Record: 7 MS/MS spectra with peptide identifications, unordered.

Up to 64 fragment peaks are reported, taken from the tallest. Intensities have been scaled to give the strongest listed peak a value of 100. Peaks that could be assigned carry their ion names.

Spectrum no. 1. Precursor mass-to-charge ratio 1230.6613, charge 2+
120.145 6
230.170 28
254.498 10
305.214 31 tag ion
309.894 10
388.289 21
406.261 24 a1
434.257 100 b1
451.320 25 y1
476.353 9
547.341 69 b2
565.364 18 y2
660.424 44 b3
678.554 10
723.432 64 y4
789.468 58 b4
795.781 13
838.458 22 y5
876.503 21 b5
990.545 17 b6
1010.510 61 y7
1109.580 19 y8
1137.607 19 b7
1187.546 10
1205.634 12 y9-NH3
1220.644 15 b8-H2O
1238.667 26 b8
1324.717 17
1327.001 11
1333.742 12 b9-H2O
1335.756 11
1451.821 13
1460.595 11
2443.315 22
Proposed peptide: (tmtpro)-ELLESNFTLVGDDGTNK(tmtpro) (prob. 0.99)
Modifications: a TMTpro tag on the N-terminus and a TMTpro tag on K17
Formula: C95[13C]14H176N22[15N]4O37
Source protein: PAT complex subunit CCDC47 (Ccdc47, Q9D024)
Measured neutral mass: 2459.308 Da

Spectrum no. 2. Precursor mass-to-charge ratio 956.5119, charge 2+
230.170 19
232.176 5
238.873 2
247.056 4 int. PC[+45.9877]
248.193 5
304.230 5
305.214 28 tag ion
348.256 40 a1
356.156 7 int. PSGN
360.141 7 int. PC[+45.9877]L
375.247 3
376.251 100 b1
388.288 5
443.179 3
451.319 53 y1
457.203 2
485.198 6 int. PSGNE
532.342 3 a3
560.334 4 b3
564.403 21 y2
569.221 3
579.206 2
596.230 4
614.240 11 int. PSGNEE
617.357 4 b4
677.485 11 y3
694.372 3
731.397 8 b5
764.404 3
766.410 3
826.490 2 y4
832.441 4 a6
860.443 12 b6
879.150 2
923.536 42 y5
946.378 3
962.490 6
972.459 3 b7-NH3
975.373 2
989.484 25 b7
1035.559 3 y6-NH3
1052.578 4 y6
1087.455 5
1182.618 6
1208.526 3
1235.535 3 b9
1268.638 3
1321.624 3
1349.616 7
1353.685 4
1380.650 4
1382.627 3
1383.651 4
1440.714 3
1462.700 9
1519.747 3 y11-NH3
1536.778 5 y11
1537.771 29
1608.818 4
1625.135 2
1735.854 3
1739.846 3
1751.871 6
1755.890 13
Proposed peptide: [+304.2071]-APSGNEEPC[+45.9877]LLK[+304.2071] (prob. 0.90)
Source protein: Filamin-C (Flnc, Q8VHX6)
Measured neutral mass: 1911.009 Da

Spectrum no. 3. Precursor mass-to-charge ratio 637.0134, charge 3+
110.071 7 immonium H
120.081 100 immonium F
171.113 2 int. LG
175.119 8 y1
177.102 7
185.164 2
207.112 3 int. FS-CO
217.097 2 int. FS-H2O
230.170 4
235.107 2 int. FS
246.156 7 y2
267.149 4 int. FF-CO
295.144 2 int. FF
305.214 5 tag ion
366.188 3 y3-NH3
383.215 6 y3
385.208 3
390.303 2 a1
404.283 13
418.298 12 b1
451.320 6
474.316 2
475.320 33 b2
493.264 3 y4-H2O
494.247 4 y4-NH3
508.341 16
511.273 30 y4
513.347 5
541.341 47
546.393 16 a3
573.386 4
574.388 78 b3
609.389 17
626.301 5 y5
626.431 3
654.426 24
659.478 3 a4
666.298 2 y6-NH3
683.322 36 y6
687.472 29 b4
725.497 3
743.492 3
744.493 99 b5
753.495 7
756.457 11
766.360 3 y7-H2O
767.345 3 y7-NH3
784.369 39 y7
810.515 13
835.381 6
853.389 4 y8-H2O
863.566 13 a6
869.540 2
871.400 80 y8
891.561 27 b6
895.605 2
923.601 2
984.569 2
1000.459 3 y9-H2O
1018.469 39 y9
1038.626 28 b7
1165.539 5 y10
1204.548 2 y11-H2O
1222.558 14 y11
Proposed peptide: (tmtpro)-LGVLGFFSTGDQHAR (prob. 0.99)
Modifications: a TMTpro tag on the N-terminus
Formula: C80[13C]7H134N22[15N]2O24
Measured neutral mass: 1908.018 Da

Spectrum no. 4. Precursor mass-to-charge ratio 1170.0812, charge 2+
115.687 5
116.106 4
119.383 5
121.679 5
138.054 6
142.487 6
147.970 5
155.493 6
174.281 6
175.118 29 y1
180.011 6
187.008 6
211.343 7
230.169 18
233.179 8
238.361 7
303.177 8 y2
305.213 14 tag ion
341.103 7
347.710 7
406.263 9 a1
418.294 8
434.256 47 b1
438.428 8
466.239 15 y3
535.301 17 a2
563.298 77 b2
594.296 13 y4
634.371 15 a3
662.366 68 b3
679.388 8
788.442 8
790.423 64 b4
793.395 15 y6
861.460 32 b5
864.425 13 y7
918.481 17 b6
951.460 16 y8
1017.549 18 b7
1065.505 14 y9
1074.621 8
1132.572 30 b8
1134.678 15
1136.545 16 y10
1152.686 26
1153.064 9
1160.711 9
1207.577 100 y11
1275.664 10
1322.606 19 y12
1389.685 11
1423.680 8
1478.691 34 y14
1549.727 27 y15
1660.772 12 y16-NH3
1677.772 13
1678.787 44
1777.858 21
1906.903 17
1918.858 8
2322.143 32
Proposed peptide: (tmtpro)-EEVQAGVDAANSAAQQYQR (prob. 0.99)
Modifications: a TMTpro tag on the N-terminus
Formula: C91[13C]7H156N28[15N]2O36
Measured neutral mass: 2338.148 Da

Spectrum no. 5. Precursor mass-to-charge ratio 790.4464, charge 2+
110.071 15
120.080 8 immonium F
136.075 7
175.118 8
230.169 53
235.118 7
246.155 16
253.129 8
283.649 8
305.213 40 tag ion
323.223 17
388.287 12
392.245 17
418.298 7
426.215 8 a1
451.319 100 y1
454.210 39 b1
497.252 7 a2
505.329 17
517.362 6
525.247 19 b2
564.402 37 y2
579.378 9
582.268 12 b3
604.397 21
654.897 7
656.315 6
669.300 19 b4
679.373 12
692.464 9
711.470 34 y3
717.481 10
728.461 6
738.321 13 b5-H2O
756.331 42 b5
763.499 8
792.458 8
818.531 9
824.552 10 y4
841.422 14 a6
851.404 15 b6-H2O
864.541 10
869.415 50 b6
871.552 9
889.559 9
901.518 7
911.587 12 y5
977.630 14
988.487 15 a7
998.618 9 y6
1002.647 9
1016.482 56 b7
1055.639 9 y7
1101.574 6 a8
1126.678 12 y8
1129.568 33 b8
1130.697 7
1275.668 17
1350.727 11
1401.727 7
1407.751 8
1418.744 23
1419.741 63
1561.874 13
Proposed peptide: [+304.2071]-C[+45.9877]AGSSLFLK[+304.2071] (prob. 0.90)
Measured neutral mass: 1578.878 Da

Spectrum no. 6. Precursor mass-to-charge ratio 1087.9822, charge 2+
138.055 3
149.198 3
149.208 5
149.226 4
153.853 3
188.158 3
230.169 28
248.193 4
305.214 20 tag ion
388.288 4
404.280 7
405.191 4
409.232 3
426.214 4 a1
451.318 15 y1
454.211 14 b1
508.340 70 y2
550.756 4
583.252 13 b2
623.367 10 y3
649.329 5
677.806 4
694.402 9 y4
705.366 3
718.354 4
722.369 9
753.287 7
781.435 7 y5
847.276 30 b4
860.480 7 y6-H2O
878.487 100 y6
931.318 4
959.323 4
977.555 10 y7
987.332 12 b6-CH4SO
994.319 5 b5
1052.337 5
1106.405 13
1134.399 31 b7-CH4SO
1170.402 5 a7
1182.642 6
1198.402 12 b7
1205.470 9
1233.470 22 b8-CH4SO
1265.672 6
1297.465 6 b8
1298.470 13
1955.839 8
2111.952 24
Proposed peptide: [+304.2071]-C[+45.9877]EC[+45.9877]DM[+15.9949]GFVPSADGK[+304.2071] (prob. 0.90)
Source protein: Fibrillin-1 (Fbn1, Q61554)
Measured neutral mass: 2173.950 Da

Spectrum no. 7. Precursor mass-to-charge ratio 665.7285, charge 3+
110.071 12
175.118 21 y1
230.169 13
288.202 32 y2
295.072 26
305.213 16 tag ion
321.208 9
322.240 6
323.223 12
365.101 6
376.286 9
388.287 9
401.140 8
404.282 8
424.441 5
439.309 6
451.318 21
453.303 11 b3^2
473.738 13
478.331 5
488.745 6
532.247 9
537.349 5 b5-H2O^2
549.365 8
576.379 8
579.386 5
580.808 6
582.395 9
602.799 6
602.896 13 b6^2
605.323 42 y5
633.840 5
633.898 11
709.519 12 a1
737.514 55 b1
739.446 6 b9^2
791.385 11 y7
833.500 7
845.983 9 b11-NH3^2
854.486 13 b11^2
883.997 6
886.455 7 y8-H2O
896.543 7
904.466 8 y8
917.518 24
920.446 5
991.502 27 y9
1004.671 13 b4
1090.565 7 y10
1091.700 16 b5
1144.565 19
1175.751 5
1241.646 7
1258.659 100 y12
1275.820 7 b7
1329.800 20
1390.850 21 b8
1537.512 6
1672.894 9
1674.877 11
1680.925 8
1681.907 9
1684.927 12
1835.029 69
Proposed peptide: (tmtpro)-K(tmtpro)PAVSIADSTELR (prob. 0.99)
Modifications: a TMTpro tag on the N-terminus and a TMTpro tag on K1
Formula: C75[13C]14H153N19[15N]4O27
Source protein: Striatin-interacting proteins 2 (Strip2, Q8C9H6)
Measured neutral mass: 1994.164 Da

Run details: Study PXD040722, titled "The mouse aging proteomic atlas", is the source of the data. Sample species: Mus musculus. Digestion was done with trypsin. These spectra were measured on Orbitrap Fusion Lumos.